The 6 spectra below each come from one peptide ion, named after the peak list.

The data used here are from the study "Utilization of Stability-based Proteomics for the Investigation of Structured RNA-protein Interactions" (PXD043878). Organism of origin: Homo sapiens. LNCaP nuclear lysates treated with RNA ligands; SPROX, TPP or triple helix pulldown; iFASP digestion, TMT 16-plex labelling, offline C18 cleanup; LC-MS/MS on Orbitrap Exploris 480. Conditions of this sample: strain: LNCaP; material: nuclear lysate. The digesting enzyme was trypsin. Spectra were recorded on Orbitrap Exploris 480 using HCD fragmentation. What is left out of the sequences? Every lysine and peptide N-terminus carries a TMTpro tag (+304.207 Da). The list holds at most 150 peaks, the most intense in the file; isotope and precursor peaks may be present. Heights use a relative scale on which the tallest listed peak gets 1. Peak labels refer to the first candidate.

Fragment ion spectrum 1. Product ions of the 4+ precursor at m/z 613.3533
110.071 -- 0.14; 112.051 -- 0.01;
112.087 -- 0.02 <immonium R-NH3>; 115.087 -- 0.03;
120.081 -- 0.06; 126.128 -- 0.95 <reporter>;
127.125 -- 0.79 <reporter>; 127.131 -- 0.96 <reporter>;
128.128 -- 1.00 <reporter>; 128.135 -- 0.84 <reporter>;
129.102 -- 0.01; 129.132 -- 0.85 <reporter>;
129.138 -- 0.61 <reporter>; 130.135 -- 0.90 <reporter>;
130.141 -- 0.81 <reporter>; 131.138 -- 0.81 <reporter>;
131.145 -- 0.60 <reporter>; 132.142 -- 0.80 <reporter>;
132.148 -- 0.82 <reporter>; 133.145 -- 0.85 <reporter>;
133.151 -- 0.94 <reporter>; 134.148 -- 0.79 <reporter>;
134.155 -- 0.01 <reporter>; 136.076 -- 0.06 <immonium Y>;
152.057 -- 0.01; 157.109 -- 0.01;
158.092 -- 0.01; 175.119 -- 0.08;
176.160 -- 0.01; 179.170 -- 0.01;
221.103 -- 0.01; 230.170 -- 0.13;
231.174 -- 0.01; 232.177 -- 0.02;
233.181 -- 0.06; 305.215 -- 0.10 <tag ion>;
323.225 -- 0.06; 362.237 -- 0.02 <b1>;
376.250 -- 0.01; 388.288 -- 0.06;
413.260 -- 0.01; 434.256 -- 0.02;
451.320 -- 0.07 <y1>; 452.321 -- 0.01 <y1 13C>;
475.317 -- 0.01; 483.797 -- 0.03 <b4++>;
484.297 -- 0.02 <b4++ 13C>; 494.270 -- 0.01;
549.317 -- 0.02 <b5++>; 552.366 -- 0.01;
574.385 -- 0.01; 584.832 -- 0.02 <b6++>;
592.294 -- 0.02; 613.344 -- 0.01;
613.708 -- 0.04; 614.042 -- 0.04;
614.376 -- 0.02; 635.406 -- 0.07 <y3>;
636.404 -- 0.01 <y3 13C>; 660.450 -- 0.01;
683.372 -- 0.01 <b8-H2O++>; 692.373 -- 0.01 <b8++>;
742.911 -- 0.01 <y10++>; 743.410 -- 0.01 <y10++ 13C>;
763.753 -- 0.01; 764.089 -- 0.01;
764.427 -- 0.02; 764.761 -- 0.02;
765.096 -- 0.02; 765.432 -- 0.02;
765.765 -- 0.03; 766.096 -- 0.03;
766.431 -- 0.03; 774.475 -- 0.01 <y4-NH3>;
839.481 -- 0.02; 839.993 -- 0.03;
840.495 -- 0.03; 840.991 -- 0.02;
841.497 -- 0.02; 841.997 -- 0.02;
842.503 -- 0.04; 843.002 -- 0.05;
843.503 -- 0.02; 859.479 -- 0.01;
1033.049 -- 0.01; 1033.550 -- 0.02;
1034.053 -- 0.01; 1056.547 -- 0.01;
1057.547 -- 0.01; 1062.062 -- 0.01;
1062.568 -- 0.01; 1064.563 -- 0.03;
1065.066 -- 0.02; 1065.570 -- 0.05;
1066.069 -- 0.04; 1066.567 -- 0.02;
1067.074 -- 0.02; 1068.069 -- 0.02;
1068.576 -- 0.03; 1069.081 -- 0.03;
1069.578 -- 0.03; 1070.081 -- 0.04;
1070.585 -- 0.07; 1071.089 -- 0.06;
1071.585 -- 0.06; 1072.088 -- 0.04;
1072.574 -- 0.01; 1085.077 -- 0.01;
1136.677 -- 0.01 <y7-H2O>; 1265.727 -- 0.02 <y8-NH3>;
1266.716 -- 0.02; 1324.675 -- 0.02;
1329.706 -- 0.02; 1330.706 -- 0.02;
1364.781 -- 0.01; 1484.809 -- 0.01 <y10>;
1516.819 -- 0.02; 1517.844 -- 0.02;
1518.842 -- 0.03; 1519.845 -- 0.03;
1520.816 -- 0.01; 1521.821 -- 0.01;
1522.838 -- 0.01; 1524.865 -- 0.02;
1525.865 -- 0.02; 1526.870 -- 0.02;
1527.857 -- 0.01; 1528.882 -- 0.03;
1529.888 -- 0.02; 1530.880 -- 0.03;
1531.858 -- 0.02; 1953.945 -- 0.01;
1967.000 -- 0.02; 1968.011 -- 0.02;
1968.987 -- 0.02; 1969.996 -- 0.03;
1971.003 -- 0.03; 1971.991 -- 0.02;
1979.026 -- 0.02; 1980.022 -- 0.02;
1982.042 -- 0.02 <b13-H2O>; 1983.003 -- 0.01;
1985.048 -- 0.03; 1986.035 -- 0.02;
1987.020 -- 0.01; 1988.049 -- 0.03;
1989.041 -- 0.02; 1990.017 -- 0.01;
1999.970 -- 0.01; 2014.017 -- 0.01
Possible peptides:
- GGKDMAQSIYRPSK (very strong)
Share of listed intensity explained: 83%

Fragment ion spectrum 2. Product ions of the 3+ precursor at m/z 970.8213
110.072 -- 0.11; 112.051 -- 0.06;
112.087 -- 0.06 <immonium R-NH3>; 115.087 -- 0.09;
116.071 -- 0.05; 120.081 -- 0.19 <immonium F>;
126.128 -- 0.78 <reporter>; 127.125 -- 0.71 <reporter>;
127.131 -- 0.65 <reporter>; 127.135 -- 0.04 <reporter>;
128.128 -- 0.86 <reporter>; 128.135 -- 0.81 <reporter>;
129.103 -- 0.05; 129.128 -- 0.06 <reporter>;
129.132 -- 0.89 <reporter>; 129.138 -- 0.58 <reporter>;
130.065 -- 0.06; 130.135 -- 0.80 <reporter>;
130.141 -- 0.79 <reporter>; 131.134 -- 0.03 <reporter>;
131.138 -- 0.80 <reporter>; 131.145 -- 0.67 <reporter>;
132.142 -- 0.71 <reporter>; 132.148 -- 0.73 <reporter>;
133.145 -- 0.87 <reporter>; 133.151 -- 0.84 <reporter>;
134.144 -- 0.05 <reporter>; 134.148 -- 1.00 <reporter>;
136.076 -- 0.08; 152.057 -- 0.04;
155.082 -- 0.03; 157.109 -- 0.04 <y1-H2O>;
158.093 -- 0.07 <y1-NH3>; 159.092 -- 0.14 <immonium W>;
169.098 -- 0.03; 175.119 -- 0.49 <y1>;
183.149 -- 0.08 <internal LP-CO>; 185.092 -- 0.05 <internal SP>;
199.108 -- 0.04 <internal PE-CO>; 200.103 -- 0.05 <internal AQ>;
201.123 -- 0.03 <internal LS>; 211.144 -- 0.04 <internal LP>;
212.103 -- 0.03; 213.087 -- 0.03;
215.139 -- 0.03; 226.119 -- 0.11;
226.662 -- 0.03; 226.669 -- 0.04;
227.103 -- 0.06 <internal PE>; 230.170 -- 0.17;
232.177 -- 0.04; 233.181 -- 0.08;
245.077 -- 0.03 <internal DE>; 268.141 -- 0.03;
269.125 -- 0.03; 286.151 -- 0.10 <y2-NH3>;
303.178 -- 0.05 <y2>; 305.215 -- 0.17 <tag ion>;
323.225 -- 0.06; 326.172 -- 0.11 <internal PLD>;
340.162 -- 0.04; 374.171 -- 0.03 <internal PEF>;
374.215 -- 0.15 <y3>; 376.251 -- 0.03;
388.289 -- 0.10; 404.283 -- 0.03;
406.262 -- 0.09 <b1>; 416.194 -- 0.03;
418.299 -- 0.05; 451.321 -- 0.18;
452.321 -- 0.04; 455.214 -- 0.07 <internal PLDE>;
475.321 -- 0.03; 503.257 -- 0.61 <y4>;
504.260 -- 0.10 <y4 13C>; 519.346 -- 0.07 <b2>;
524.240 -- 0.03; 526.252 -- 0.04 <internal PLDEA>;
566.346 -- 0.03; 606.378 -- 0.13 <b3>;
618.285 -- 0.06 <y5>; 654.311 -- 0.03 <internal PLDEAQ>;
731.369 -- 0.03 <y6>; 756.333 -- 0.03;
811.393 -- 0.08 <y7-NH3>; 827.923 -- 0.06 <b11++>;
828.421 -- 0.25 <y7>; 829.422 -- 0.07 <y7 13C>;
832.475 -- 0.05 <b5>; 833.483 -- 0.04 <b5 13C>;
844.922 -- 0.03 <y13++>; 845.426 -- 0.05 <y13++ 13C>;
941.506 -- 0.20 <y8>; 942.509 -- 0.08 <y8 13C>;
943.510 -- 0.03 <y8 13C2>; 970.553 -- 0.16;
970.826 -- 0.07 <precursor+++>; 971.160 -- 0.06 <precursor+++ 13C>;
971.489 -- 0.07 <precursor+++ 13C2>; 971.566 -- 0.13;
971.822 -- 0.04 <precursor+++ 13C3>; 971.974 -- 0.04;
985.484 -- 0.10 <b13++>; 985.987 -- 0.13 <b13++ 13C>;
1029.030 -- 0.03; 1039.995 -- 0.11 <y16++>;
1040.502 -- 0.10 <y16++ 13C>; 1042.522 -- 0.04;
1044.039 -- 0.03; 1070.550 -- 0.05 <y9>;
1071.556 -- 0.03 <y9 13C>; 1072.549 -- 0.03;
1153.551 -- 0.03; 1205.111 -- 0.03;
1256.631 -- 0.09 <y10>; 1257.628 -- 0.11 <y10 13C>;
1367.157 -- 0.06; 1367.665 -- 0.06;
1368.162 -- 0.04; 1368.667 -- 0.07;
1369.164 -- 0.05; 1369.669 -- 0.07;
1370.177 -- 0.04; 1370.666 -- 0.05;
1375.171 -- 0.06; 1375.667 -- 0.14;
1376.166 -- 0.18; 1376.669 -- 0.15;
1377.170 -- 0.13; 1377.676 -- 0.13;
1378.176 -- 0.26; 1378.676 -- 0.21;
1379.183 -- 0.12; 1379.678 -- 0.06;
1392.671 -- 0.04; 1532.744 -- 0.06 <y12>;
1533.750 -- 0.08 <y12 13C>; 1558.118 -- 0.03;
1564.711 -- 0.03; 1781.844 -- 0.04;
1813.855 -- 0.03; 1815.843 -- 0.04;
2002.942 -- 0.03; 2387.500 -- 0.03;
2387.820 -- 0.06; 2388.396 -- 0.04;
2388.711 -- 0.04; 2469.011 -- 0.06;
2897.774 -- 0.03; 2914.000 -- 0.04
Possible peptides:
- TLSPEFNERFEWELPLDEAQR (very strong)
Share of listed intensity explained: 79%

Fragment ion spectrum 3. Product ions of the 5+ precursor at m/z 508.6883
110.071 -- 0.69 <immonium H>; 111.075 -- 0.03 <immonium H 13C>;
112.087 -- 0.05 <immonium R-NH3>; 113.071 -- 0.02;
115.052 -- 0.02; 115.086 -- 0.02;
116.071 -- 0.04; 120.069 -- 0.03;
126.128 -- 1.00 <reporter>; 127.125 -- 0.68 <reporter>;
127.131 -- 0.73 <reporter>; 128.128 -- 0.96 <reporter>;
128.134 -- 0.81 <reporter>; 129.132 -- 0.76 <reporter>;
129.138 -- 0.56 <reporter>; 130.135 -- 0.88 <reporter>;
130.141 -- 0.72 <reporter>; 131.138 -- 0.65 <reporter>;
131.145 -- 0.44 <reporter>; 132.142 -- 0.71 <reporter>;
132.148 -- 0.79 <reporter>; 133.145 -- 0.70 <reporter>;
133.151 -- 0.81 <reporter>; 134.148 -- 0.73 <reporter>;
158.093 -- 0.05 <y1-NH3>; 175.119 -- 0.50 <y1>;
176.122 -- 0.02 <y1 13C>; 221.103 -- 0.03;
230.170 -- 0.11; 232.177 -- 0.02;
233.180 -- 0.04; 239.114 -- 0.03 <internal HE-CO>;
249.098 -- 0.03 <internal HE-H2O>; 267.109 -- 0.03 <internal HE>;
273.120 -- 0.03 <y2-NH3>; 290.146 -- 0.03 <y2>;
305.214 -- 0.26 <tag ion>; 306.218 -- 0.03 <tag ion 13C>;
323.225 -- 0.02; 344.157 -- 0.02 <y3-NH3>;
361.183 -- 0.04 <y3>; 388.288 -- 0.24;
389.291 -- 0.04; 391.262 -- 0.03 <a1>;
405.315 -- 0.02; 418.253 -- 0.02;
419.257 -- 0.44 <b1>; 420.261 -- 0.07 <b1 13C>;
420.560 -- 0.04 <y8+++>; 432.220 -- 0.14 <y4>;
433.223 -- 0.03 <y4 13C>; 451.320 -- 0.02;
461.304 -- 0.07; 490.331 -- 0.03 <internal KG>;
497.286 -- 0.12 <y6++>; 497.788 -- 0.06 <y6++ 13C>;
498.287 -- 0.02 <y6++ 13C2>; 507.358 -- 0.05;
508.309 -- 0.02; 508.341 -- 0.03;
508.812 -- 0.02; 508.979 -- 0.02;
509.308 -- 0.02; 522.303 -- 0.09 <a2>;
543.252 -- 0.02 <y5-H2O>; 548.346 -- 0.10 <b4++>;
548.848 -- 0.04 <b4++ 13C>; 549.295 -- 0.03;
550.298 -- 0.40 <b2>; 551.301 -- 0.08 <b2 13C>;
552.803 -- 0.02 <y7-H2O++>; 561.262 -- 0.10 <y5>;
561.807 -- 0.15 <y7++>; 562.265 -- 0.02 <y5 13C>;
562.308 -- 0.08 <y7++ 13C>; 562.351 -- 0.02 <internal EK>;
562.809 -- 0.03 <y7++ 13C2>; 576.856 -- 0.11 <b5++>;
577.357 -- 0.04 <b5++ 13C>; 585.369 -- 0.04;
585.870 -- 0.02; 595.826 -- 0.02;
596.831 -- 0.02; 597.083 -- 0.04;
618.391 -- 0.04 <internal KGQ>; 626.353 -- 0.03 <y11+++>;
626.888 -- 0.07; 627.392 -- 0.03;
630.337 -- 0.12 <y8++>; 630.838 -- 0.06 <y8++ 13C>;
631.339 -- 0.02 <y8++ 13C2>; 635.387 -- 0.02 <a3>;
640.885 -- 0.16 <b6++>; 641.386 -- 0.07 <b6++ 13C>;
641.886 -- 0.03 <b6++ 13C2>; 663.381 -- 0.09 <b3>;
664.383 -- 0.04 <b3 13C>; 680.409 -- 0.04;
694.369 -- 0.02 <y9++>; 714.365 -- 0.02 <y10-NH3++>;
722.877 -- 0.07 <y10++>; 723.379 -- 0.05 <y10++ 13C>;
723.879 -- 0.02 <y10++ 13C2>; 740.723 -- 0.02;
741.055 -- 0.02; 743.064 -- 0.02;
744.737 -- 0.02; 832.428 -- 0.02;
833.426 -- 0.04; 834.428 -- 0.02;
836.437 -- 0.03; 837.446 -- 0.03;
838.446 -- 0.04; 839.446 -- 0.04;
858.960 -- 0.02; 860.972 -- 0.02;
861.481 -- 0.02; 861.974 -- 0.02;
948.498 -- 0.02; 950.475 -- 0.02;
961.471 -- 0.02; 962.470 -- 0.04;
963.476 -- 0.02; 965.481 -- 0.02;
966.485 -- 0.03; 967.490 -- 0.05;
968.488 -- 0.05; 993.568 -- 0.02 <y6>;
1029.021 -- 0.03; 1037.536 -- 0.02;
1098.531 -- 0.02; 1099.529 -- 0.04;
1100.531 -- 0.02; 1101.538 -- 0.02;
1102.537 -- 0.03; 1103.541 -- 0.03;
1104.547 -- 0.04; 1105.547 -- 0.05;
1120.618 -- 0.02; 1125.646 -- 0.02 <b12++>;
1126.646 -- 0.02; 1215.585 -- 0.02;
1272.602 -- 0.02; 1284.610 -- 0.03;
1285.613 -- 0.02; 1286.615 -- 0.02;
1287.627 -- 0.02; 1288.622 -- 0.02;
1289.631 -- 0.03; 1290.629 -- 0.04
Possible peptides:
- NMLKGQHEKEAADR (very strong)
Share of listed intensity explained: 88%

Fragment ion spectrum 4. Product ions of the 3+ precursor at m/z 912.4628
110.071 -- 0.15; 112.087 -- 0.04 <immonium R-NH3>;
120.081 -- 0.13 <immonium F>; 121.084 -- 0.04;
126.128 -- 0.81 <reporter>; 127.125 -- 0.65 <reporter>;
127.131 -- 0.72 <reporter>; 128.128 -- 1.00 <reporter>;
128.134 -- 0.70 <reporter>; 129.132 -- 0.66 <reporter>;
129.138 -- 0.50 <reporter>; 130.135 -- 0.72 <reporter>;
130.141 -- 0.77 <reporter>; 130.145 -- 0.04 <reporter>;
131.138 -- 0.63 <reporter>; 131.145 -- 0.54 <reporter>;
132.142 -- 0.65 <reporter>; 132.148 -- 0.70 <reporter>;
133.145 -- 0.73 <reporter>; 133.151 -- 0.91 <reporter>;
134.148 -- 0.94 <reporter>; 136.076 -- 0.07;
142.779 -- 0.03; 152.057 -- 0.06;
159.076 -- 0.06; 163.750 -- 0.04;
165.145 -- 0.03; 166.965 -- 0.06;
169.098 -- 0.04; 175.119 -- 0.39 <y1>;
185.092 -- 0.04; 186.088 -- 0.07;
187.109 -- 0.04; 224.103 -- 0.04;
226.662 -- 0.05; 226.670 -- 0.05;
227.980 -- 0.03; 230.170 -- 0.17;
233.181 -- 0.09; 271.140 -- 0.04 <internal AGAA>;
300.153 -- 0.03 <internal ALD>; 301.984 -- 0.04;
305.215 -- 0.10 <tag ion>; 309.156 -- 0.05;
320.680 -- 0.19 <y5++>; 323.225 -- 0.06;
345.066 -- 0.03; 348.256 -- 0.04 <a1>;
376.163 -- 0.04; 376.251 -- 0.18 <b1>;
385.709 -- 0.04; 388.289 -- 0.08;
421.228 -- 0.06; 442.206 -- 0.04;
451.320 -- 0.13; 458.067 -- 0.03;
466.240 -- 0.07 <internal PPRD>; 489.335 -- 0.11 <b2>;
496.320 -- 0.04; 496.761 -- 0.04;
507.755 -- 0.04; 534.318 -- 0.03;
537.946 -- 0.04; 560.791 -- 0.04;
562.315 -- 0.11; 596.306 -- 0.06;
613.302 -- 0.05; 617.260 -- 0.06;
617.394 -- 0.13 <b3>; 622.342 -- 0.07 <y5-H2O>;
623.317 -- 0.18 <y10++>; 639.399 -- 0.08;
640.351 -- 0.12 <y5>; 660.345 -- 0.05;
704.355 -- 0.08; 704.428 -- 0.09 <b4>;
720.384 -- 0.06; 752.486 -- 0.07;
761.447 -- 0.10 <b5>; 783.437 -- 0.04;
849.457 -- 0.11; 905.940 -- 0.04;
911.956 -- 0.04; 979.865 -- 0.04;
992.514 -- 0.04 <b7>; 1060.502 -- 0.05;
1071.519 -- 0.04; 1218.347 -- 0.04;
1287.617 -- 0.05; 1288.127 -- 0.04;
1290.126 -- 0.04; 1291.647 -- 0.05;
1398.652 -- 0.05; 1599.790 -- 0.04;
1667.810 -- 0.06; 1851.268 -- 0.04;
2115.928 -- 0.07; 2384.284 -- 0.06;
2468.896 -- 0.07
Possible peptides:
- ALQSGQCAGAALDVFTEEPPRDR (strong)
Share of listed intensity explained: 79%

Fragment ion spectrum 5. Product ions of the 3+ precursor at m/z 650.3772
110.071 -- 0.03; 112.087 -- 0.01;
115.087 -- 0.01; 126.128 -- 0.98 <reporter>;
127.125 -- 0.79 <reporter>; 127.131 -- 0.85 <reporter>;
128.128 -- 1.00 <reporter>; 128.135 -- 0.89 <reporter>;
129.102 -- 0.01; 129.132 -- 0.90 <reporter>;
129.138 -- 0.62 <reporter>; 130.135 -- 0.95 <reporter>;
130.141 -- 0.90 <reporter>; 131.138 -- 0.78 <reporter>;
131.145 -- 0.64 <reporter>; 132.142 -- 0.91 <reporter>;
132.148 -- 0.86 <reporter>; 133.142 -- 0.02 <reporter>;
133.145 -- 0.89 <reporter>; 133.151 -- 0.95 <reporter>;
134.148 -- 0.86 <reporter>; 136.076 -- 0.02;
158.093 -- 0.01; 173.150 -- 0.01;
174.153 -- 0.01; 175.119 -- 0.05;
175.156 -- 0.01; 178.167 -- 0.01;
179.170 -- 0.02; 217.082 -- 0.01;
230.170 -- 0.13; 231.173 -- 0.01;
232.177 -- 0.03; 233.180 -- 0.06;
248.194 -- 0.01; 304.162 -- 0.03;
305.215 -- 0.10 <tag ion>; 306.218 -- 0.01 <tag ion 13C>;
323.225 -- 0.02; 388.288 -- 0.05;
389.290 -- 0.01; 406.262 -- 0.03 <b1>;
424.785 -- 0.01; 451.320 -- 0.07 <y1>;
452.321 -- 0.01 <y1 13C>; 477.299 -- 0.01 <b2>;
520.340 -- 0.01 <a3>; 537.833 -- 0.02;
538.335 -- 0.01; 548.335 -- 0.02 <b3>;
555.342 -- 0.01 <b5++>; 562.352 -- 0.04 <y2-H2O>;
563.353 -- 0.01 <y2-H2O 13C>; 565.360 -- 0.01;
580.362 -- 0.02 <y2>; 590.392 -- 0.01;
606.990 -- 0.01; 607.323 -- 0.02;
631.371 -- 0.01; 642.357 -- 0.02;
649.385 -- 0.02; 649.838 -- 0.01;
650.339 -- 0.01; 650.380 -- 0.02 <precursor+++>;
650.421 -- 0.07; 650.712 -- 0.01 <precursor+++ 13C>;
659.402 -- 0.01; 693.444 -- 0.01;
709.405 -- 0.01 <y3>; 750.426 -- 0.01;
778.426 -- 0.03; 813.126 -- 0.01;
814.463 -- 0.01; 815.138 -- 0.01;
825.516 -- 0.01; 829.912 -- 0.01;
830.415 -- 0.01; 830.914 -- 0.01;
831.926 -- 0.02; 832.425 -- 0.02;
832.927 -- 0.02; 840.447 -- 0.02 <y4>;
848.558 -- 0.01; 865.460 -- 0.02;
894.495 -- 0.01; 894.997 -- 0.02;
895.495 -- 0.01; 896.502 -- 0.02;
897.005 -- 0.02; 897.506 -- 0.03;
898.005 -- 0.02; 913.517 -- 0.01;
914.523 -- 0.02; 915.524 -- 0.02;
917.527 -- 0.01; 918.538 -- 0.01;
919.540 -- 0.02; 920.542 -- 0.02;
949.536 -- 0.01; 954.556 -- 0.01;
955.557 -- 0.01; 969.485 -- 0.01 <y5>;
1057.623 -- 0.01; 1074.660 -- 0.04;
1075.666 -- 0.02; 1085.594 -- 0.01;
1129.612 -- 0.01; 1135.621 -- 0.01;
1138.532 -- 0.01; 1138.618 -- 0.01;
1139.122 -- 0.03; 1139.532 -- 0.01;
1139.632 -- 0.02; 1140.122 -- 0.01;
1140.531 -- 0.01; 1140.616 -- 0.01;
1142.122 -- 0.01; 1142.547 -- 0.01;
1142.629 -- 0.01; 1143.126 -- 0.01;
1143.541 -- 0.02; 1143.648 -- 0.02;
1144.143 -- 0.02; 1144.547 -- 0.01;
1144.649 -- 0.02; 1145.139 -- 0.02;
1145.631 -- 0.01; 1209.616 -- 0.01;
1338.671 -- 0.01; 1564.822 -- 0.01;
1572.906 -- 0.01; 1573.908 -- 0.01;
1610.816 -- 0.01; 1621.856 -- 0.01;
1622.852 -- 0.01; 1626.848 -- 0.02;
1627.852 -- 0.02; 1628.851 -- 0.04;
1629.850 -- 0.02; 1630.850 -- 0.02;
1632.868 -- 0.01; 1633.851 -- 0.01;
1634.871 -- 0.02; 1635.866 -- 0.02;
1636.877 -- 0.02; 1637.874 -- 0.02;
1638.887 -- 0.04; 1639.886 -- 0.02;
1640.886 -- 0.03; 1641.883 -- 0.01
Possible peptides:
- TAAKEMEEK (strong)
Share of listed intensity explained: 87%

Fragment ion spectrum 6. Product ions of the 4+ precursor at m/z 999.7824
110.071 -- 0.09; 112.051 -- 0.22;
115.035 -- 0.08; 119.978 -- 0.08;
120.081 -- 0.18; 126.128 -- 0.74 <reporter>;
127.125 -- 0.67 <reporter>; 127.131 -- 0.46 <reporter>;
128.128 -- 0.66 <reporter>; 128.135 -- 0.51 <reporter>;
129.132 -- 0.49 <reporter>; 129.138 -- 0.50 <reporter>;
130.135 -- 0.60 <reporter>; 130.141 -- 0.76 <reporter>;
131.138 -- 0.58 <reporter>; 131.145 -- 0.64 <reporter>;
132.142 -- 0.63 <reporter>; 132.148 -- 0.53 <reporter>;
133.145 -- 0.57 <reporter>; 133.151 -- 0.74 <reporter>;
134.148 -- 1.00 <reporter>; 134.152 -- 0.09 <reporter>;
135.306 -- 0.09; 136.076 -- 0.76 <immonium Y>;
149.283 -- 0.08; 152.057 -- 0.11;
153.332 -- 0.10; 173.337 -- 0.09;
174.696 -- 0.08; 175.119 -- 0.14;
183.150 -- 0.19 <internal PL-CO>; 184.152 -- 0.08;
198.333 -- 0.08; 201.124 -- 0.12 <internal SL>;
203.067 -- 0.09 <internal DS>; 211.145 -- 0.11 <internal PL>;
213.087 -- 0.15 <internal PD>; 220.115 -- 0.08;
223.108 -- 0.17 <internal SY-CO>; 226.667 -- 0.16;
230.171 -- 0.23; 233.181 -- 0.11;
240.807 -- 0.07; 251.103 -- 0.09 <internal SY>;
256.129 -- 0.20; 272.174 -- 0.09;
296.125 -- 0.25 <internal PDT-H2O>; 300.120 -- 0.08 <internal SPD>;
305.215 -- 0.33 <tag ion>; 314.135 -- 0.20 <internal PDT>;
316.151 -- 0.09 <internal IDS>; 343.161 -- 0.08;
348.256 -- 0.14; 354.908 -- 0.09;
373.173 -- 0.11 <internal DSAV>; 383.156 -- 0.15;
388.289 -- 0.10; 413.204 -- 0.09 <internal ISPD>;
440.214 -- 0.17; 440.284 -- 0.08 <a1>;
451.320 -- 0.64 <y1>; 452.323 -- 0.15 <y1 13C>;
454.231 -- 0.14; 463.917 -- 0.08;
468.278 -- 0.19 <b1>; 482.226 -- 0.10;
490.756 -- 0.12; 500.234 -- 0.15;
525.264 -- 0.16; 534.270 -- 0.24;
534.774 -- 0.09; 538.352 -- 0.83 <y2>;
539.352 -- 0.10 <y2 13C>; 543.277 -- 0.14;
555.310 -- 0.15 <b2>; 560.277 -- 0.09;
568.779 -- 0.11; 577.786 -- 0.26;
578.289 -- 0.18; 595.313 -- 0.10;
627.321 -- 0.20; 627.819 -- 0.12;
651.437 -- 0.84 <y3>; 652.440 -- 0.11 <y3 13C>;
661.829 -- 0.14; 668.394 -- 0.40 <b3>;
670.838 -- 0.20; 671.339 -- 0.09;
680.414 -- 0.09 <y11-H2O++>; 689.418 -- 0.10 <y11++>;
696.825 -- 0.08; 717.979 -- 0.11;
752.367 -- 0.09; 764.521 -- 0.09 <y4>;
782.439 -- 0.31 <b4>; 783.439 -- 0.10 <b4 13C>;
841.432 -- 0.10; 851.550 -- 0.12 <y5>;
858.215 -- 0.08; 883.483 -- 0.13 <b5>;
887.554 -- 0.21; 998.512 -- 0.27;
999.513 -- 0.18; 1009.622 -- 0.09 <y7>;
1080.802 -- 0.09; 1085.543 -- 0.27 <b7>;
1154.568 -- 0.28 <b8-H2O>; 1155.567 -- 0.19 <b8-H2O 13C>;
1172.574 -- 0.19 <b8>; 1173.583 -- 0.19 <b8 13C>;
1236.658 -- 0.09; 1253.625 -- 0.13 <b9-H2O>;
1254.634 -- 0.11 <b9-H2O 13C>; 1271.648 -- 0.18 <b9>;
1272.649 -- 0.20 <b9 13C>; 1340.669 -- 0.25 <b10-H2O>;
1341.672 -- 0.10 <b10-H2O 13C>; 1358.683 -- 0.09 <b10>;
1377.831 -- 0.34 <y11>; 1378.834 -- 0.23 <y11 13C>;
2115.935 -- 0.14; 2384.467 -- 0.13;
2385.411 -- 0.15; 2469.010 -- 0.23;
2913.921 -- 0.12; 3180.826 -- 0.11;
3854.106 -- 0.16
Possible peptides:
- YSLNTDSSVSYIDSAVISPDTVPLGTGTSILSK (very strong)
Share of listed intensity explained: 71%